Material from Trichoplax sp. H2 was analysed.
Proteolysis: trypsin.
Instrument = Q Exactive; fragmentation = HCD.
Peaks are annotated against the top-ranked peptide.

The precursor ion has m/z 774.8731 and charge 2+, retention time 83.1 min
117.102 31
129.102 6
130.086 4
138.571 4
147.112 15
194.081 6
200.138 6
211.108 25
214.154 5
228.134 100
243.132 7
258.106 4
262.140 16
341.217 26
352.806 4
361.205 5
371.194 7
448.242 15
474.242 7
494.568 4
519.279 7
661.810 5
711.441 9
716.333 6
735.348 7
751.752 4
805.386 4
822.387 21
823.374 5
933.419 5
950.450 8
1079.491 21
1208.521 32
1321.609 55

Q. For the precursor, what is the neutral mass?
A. Neutral mass = 2 × (m/z − 1.00728) = 1547.732 Da.

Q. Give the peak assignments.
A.
m/z 129.102: y1-H2O
m/z 130.086: y1-NH3
m/z 147.112: y1
m/z 200.138: a2
m/z 211.108: b2-NH3
m/z 228.134: b2
m/z 243.132: internal LE
m/z 258.106: internal EQ
m/z 262.140: y2
m/z 341.217: b3
m/z 361.205: y3
m/z 371.194: internal QLE
m/z 448.242: y4
m/z 519.279: y5
m/z 716.333: y13-H2O(2+)
m/z 735.348: y7
m/z 822.387: y8
m/z 933.419: y9-NH3
m/z 950.450: y9
m/z 1079.491: y10
m/z 1208.521: y11
m/z 1321.609: y12

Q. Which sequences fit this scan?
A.
#1 VQLEEQSSEASVDK - 99%

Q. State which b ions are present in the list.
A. b2 and b3.

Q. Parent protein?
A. Anoctamin (TRIADDRAFT_54261, B3RRJ5, Trichoplax adhaerens), residues 138 to 151.

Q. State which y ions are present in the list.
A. y1, y2, y3, y4, y5, y7, y8, y9, y10, y11 and y12.

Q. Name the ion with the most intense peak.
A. m/z 228.134 = b2; the first 2 residues (VQ), charge 1+.